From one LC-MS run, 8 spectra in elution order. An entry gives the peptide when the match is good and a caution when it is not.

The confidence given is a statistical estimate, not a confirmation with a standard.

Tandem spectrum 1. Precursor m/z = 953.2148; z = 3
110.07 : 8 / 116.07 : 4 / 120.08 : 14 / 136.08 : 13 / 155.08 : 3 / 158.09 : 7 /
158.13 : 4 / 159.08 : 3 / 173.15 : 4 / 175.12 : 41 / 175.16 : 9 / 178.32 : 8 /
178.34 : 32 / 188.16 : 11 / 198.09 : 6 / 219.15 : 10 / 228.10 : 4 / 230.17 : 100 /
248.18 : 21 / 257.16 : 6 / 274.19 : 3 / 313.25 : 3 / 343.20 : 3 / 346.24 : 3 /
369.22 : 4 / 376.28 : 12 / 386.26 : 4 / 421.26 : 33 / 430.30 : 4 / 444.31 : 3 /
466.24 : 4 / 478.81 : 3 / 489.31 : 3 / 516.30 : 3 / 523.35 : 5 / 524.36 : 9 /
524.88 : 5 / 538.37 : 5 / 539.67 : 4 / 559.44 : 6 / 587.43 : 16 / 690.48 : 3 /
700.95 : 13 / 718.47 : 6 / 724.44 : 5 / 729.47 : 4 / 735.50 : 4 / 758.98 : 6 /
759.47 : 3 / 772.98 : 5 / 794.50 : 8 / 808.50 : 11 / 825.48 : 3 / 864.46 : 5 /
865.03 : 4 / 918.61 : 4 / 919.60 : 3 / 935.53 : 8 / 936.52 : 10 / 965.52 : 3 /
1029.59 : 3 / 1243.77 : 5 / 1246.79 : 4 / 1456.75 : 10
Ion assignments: y1 (175.12) | y2 (274.19) | y3 (421.26) | y8 (864.46) | y9 (965.52) | y14 (1456.75) | b1 (587.43) | b2 (718.47) | b3++ (538.37) | b6++ (700.95) | b7++ (729.47) | b8++ (772.98) | b9++ (808.50) | b10++ (865.03) | y1-NH3 (158.09) | y2-NH3 (257.16) | a1 (559.44) | a2 (690.48) | imm F (120.08) | imm Y (136.08) | intact tag (230.17)
ID: [TMT6plex]-K[TMT6plex]MK[TMT6plex]PLDGSALYTGSALDFVR picked at isotope +1
Probability: 99%
Formula: C121[13C]12H217N28[15N]3O35S; Share of listed intensity explained: 54%; Cleavages seen: 13 of 19; Protein's organism: Homo sapiens

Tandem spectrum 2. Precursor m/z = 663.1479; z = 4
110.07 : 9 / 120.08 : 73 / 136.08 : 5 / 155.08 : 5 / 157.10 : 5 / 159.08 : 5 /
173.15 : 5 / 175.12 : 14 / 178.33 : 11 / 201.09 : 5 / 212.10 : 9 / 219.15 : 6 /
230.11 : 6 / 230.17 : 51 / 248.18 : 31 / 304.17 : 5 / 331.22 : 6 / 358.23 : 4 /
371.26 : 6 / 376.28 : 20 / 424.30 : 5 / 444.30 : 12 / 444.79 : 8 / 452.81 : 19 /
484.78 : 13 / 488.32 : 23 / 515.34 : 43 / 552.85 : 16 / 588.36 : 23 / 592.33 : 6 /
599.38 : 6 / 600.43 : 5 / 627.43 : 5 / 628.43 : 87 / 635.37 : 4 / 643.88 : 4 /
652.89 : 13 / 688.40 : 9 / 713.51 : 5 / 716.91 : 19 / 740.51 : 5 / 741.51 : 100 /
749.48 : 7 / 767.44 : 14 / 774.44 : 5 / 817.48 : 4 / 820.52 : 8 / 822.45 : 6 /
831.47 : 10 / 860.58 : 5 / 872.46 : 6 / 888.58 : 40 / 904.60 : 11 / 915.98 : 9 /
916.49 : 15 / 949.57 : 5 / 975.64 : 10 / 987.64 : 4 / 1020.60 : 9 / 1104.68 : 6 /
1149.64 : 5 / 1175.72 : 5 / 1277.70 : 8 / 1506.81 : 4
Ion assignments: y1 (376.28) | y4++ (424.30) | y5 (904.60) | y5++ (452.81) | y6 (975.64) | y6++ (488.32) | y7 (1104.68) | y7++ (552.85) | y8 (1175.72) | y8++ (588.36) | y9++ (652.89) | y10++ (688.40) | y11++ (716.91) | y12++ (767.44) | y14++ (831.47) | b1 (331.22) | b2 (444.30) | b3 (515.34) | b4 (628.43) | b5 (741.51) | b6 (888.58) | b7 (987.64) | y9-H2O++ (643.88) | a4 (600.43) | a5 (713.51) | a6 (860.58) | int VG (157.10) | int TG (159.08) | int AE (201.09) | int GAT-H2O (212.10) | int GAT (230.11) | int FVG (304.17) | imm F (120.08) | intact tag (230.17)
ID: [TMT6plex]-TLALLFVGATGAEAEAGGGK[TMT6plex]K[TMT6plex] picked at isotope +1
Probability: 99%
Formula: C111[13C]12H205N26[15N]3O34; Share of listed intensity explained: 74%; Cleavages seen: 17 of 20; Protein's organism: Homo sapiens

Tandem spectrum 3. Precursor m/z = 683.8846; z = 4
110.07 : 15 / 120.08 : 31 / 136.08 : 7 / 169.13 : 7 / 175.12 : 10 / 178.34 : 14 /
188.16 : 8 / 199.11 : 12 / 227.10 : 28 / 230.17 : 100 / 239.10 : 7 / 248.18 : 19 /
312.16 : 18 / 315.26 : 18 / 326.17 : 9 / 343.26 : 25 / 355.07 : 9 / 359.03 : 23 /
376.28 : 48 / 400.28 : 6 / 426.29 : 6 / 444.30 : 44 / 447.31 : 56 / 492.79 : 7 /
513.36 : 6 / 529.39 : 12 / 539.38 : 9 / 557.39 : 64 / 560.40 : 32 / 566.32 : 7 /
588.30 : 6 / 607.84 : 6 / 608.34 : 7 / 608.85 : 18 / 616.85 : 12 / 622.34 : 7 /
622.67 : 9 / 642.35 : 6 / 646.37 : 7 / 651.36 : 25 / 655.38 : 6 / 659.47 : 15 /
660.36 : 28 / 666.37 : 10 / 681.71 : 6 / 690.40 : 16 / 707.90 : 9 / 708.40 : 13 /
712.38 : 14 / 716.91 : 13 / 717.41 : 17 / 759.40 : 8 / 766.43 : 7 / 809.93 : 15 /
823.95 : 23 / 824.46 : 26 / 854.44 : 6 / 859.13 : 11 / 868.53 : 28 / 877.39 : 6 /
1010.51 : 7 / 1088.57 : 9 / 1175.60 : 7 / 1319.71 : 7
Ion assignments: y1 (376.28) | y2 (447.31) | y4 (690.40) | y7++ (655.38) | y9++ (759.40) | y10++ (809.93) | y12+++ (622.34) | y15++ (1088.57) | b1 (343.26) | b2 (444.30) | b3 (557.39) | b6 (868.53) | y7-H2O++ (646.37) | b2-H2O (426.29) | b3-H2O (539.38) | a1 (315.26) | a3 (529.39) | int PVD (312.16) | imm F (120.08) | intact tag (230.17) | y12+++ isotope (622.67)
ID: [TMT6plex]-ITLPVDFVTADK[TMT6plex]FDENAK[TMT6plex] + a sodium ion in place of a proton (+21.982 Da) (site open)
Probability: 90%
Protein's organism: Homo sapiens

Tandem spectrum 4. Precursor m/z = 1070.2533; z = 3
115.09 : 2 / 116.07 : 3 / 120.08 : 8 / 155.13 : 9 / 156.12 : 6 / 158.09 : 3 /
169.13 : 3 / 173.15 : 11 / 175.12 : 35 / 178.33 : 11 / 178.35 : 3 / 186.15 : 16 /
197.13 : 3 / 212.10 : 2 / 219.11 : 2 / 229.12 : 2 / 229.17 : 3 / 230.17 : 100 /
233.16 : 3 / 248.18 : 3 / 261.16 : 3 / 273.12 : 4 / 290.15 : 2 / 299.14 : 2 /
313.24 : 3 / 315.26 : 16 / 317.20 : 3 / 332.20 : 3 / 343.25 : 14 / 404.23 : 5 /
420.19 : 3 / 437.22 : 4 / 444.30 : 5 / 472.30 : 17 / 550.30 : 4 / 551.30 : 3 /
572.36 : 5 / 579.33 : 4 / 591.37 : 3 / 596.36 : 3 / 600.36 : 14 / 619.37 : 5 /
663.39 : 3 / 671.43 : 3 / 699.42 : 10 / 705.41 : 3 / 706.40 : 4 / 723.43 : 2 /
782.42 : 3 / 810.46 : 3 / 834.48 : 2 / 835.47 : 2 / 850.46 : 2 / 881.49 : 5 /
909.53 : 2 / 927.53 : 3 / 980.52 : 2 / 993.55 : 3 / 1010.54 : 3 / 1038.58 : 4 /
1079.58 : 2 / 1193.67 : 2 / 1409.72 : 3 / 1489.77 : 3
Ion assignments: y1 (175.12) | y2 (290.15) | y3 (437.22) | y3++ (219.11) | y4 (550.30) | y5 (663.39) | y5++ (332.20) | y6 (810.46) | y7 (881.49) | y8 (1010.54) | b1 (343.25) | b2 (472.30) | b3 (619.37) | b4 (706.40) | b9++ (782.42) | y1-NH3 (158.09) | y2-NH3 (273.12) | y3-NH3 (420.19) | a1 (315.26) | a2 (444.30) | a3 (591.37) | imm F (120.08) | intact tag (230.17)
ID: [TMT6plex]-IEFSK[TMT6plex]EQQDEFK[TMT6plex]EAFLLFDR picked at isotope +2
Probability: 98%
Formula: C140[13C]12H231N30[15N]3O42; Share of listed intensity explained: 59%; Cleavages seen: 13 of 19; Protein's organism: Homo sapiens

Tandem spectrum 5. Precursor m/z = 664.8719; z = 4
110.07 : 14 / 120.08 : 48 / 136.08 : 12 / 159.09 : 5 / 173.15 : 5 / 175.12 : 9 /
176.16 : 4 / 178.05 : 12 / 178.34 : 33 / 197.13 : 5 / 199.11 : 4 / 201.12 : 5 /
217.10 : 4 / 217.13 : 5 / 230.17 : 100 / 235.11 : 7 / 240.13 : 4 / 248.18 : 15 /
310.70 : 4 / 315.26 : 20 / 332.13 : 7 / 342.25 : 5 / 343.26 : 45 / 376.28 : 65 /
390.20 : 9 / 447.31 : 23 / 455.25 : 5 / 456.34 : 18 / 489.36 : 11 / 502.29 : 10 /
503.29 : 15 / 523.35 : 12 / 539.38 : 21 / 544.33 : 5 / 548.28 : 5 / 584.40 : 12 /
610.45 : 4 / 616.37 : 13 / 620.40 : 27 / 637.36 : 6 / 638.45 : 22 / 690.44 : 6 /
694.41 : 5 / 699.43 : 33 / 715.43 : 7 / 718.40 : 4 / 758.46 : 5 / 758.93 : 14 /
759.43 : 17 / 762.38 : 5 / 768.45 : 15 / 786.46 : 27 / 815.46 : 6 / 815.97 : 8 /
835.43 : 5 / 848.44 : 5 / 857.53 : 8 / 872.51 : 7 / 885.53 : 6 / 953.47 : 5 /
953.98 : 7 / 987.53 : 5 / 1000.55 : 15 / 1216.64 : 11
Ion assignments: y1 (376.28) | y2 (489.36) | y4 (690.44) | y15++ (953.47) | b1 (343.26) | b3 (539.38) | b4 (638.45) | a1 (315.26) | a4 (610.45) | imm F (120.08) | imm Y (136.08) | intact tag (230.17) | y15++ isotope (953.98)
ID: [TMT6plex]-IPVVLPEDEGIYTAFASNIK[TMT6plex] + a sodium ion in place of a proton (+21.982 Da) (site open)
Probability: 40%
Other possibilities: other, probability 60%

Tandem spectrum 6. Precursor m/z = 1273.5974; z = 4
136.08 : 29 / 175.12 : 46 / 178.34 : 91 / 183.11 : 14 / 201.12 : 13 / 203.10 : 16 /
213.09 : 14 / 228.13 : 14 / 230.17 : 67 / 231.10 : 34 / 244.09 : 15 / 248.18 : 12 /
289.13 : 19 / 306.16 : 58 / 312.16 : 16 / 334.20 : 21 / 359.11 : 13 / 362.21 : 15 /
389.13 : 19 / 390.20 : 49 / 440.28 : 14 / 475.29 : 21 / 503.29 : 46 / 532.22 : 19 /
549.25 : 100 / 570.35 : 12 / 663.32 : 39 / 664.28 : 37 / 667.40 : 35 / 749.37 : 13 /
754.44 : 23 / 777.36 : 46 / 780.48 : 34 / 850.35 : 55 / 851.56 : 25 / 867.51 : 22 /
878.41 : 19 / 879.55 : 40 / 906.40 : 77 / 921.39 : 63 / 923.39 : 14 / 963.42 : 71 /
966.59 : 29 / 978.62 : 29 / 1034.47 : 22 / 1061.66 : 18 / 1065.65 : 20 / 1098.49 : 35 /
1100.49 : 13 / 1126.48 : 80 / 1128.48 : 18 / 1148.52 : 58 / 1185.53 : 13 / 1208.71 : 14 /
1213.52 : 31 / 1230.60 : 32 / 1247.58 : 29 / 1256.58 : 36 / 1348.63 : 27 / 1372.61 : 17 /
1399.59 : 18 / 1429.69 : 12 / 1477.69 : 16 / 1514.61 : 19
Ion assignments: y1 (175.12) | y2 (306.16) | y4 (549.25) | y5 (664.28) | y6 (850.35) | y7 (921.39) | y8 (1034.47) | y9 (1148.52) | y10 (1247.58) | y11 (1348.63) | y12 (1477.69) | b1 (390.20) | b2 (503.29) | b3 (663.32) | b4 (777.36) | b5 (906.40) | b6 (963.42) | b7 (1126.48) | b8 (1213.52) | b10 (1399.59) | b11 (1514.61) | y2-NH3 (289.13) | y4-NH3 (532.22) | a1 (362.21) | a2 (475.29) | a5 (878.41) | a7 (1098.49) | a8 (1185.53) | int VT-H2O (183.11) | int VT (201.12) | int TE-CO (203.10) | int TE-H2O (213.09) | int NL (228.13) | int TE (231.10) | int NE (244.09) | int SGED (389.13) | int PK[TMT6plex]D (570.35) | int PPK[TMT6plex]D (667.40) | int PPK[TMT6plex]DL (780.48) | int PPK[TMT6plex]DLV (879.55) | imm Y (136.08) | intact tag (230.17)
ID: [TMT6plex]-C[Carbamidomethyl]IC[Carbamidomethyl]NEGYSGEDC[Carbamidomethyl]SEVSPPK[TMT6plex]DLVVTEVTEETVNLAWDNEMR picked at isotope +1
Probability: 99%
Formula: C208[13C]8H339N53[15N]2O78S4; Share of listed intensity explained: 75%; Cleavages seen: 21 of 39; Protein's organism: Homo sapiens

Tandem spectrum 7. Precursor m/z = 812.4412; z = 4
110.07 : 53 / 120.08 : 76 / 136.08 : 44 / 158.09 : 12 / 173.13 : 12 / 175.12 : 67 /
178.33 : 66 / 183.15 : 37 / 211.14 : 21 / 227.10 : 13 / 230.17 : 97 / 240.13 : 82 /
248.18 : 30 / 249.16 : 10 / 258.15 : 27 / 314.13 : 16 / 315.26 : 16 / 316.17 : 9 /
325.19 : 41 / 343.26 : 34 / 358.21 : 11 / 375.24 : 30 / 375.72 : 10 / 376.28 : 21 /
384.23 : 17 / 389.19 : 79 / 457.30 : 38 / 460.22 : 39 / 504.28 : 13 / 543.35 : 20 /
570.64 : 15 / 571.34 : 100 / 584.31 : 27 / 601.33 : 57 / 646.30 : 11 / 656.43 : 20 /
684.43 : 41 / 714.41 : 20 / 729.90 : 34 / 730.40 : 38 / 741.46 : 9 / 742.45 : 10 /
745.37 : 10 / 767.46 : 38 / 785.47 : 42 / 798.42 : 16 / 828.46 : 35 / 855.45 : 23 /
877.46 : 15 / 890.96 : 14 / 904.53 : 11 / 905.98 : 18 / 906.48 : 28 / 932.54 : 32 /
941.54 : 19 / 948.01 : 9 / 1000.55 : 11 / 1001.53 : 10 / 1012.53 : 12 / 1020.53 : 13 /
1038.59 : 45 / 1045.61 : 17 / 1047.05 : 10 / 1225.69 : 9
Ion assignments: y1 (175.12) | y3 (375.24) | y4 (504.28) | y5 (601.33) | y6 (714.41) | y7 (828.46) | y8 (941.54) | y9 (1038.59) | b1 (343.26) | b2 (457.30) | b3 (571.34) | b4 (684.43) | b5 (785.47) | b6 (932.54) | b11++ (798.42) | b12++ (855.45) | b13++ (890.96) | y1-NH3 (158.09) | y3-NH3 (358.21) | y5-NH3 (584.31) | b5-H2O (767.46) | a1 (315.26) | a3 (543.35) | a4 (656.43) | int PL-CO (183.15) | int PL (211.14) | int PE (227.10) | int PES (314.13) | int PLN (325.19) | imm H (110.07) | imm F (120.08) | imm Y (136.08) | intact tag (230.17)
ID: [TMT6plex]-LNNLTFLYLDHNALESVPLNLPESLR with a sodium ion in place of a proton (+21.982 Da); the site is not settled
Probability: 90%
Protein's organism: Homo sapiens

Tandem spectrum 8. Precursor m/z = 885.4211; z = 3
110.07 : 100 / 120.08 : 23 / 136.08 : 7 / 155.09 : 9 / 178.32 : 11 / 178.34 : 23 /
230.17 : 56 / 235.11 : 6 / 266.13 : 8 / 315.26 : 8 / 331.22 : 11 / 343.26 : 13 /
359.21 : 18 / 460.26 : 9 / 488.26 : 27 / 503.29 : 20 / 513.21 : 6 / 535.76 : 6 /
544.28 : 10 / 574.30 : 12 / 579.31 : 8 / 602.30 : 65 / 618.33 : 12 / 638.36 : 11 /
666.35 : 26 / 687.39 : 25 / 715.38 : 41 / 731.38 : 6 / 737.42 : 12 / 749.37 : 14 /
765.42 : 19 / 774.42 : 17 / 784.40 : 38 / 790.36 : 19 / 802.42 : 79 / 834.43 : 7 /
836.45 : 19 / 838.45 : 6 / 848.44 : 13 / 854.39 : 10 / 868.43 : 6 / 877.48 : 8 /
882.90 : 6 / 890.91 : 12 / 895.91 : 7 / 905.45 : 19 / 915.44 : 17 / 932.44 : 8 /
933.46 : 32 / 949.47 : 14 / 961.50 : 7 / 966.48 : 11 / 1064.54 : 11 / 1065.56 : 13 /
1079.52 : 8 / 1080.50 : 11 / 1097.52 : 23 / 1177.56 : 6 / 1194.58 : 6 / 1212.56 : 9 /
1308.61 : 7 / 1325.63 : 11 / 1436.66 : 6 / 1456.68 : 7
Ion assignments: y7 (868.43) | y9 (1097.52) | y10 (1212.56) | y11 (1325.63) | y12 (1456.68) | b1 (359.21) | b2 (488.26) | b3 (602.30) | b4 (715.38) | b5 (802.42) | b6 (933.46) | b7++ (535.76) | y9-H2O (1079.52) | y9-NH3 (1080.50) | y11-NH3 (1308.61) | b5-H2O (784.40) | b6-H2O (915.44) | a1 (331.22) | a2 (460.26) | a3 (574.30) | a4 (687.39) | a5 (774.42) | int HQ (266.13) | imm H (110.07) | intact tag (230.17)
ID: [TMT6plex]-EENLSMHQMLDQTLLELNNM and a sodium ion in place of a proton (+21.982 Da), position not fixed by the fragments
Probability: 90%

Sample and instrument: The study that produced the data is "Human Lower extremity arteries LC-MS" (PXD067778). The sample under study is from Homo sapiens. The study screens proteins in lower extremity arteries from patients with type 2 diabetes and from non-diabetic controls to find therapeutic targets for diabetic vascular complications. Three diabetic and three control artery samples, obtained at amputation, were labelled with a 6-plex TMT and measured together in repeated injections. The sample: material: lower extremity artery. Protease for the digest: trypsin. Instrument: TripleTOF 5600 (fragmentation by HCD).